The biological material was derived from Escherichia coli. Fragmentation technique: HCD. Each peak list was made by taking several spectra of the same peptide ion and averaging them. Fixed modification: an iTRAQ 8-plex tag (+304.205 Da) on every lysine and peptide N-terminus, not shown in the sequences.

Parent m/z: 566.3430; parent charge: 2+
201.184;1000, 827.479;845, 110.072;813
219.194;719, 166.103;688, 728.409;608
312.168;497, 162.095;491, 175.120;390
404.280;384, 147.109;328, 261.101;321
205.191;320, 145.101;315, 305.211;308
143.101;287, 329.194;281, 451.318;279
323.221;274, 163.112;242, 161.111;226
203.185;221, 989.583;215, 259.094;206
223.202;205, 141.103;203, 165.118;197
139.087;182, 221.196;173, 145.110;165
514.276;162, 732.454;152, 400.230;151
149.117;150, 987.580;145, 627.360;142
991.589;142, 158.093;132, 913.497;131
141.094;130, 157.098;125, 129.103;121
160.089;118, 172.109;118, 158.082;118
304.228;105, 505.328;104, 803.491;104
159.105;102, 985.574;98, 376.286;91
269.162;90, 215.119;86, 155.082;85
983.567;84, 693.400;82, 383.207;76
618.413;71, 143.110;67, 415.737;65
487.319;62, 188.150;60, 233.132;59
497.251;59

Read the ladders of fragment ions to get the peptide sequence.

The precursor at m/z 566.3430 with charge 2+ has a neutral mass of 1130.671 Da.

Starting from water plus a proton (19.018), the y series reads from the C-terminus:
y1 175.120: +156.102 = R
y3 329.194: +154.074 = a gap that fits G + P (order open)
y4 400.230: +71.036 = A
y5 514.276: +114.046 = N
y6 627.360: +113.084 = L/I
y7 728.409: +101.049 = T
The gap from the last y ion to the whole peptide (MH+) is 403.27, which corresponds to V with the terminal +304.21

b-ion series, N-terminus onward, starting at 1.007 (a proton):
b1 404.280: +403.273 = V with the terminal +304.21
b2 505.328: +101.048 = T
b3 618.413: +113.085 = L/I
b4 732.454: +114.041 = N
b5 803.491: +71.037 = A
MH+ less water exceeds the last b ion by 310.18, corresponding to a gap, not read here

These steps get as far as VTLNA<154.074>R, leaving the gaps open. Read L as L or I.

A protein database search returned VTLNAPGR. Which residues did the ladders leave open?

Gap 154.074 -> PG (154.074)
Peptide mass: 1130.671 Da (calculated).

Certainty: almost certain
Peak labels: 175.120 -> y1 +R, 329.194 -> y3 +PG, 400.230 -> y4 +A, 514.276 -> y5 +N, 627.360 -> y6 +L, 728.409 -> y7 +T, 404.280 -> b1 +V, 505.328 -> b2 +T, 618.413 -> b3 +L, 732.454 -> b4 +N, 803.491 -> b5 +A, 158.093 -> y1-NH3, 312.168 -> y3-NH3, 383.207 -> y4-NH3, 497.251 -> y5-NH3, 487.319 -> b2-H2O, 376.286 -> a1, 305.211 -> cleaved tag